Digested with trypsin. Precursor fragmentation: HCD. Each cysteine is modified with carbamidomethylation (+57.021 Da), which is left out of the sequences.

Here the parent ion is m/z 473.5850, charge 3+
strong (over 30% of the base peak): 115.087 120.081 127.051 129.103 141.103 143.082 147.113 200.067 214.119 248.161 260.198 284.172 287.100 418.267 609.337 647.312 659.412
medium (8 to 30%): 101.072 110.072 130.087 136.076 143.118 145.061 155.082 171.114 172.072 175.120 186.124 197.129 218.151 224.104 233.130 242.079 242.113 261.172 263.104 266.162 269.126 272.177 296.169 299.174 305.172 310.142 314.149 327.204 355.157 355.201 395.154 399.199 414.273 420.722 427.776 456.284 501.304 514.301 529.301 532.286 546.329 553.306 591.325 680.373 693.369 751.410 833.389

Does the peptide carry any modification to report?
Modifications to report: none.

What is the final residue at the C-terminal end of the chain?
Lysine, K.

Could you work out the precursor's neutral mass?
The neutral mass is 1417.733 Da, from (m/z − 1.00728) × 3.

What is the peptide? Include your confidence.
AAGNPGSLAAPIDHK
Reliability: secure

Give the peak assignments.
imm(H) 110.07
a2 115.09
y1-H2O 129.10
y1-NH3 130.09
b2 143.08
y1 147.11
int PGS-H2O 224.10
int PGS 242.11
y2-H2O 266.16
int GNP 269.13
y2 284.17
y5-H2O²⁺ 296.17
y5²⁺ 305.17
b4 314.15
int PGSL 355.20
y3 399.20
y11²⁺ 553.31
y5-H2O 591.33
y5 609.34
y6 680.37
y7 751.41

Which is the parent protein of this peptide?
Mediator of DNA damage checkpoint protein 1 (MDC1, Q14676), residues 1726 to 1740.

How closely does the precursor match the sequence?
The theoretical value, m/z 473.5844, yields a relative error of +1.3 ppm.

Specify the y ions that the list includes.
y1, y2, y3, y5, y6, y7 and y11.

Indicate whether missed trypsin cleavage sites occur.
None.